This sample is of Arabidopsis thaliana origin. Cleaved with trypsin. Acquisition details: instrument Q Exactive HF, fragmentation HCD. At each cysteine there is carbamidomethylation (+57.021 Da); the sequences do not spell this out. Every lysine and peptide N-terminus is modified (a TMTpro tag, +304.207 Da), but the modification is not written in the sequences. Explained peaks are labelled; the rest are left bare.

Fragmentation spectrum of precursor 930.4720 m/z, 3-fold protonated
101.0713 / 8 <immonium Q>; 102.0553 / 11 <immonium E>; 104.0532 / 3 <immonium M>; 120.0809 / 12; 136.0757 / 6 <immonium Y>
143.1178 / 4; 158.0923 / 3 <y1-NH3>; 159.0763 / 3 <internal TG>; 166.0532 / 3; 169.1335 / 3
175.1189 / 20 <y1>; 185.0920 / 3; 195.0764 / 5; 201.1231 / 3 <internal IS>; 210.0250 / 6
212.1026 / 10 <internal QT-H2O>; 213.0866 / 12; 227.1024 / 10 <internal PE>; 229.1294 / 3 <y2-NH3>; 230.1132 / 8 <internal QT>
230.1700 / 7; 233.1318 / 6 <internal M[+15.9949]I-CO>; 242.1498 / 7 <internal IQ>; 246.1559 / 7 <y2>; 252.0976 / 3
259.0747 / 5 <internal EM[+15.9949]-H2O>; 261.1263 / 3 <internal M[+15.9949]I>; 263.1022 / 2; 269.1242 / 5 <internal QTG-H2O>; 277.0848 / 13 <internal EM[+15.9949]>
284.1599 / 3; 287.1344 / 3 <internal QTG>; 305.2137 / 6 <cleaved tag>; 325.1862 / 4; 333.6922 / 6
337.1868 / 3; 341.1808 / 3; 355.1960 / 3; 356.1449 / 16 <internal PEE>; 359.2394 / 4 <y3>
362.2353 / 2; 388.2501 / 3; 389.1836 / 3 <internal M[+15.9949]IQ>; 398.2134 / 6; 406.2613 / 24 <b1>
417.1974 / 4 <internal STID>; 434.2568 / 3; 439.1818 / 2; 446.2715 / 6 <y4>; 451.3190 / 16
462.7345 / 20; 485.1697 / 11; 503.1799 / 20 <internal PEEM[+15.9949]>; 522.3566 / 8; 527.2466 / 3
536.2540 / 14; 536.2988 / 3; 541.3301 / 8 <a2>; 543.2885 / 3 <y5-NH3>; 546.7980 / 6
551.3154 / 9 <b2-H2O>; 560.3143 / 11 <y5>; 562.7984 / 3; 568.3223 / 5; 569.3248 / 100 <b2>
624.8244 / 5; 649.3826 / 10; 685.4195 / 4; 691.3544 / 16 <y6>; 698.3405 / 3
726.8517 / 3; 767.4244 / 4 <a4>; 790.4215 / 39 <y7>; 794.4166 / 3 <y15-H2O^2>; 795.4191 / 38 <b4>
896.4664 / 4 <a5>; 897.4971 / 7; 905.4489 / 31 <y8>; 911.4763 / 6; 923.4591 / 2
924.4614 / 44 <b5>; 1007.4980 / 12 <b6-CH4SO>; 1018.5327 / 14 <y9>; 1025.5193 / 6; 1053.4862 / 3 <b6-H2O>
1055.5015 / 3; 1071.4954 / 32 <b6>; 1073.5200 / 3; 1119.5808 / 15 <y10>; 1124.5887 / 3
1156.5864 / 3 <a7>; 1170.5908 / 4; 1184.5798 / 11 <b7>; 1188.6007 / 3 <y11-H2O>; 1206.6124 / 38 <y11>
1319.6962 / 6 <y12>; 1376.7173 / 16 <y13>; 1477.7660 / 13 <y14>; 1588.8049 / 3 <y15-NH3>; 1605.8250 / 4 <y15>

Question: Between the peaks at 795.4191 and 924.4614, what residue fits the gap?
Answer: Peak-to-peak difference 129.0423; matches glutamate (E), residue mass 129.0426.

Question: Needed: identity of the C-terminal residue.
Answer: Arginine, i.e. R.

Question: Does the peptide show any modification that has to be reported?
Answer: Yes (oxidation on M6).

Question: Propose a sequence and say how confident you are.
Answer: TYPEEM[+15.9949]IQTGISTIDVMNSIAR
How sure: 99%

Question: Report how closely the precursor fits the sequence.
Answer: Expected m/z 930.4722; deviation -0.2 ppm.